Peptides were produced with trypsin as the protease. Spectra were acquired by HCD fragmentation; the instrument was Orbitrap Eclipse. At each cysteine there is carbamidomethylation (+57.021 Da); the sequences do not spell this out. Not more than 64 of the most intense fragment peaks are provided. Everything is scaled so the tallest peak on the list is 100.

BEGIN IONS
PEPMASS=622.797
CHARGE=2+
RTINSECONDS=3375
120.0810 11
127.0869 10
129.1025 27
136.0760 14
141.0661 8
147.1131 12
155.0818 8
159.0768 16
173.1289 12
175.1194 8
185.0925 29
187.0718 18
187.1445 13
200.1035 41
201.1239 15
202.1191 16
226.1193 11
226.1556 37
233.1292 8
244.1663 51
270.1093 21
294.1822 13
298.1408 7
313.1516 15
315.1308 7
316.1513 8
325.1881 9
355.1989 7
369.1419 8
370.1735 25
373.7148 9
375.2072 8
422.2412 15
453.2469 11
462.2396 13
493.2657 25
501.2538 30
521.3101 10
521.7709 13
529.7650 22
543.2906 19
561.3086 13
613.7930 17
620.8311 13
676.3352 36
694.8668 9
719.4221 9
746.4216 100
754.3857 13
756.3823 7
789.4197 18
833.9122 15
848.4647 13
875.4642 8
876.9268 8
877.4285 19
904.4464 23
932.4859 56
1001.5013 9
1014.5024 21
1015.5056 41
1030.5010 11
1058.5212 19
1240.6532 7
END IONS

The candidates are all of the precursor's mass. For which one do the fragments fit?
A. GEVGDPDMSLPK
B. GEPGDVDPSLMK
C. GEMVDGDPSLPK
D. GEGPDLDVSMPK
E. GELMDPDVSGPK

Candidate D: GEGPDLDVSMPK.

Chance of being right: 99%
Matched peaks: 147.1131 is y1 +K | 244.1663 is y2 +P | 375.2072 is y3 +M | 462.2396 is y4 +S | 561.3086 is y5 +V | 676.3352 is y6 +D | 789.4197 is y7 +L | 904.4464 is y8 +D | 1001.5013 is y9 +P | 501.2538 is y9^2 | 1058.5212 is y10 +G | 529.7650 is y10^2 | 187.0718 is b2 +GE | 129.1025 is y1-H2O | 226.1556 is y2-H2O | 159.0768 is a2 | 613.7930 is precursor-H2O^2 | 270.1093 is GPD internal
Apparently also in the isolation window: LSDYFPKPYPNPEAAR, 3+, precursor 622.31. Ions: 175.1194 is y1 | 201.1239 is b2 | 316.1513 is b3 | 543.2906 is y5 | 754.3857 is y7 | 1014.5024 is y9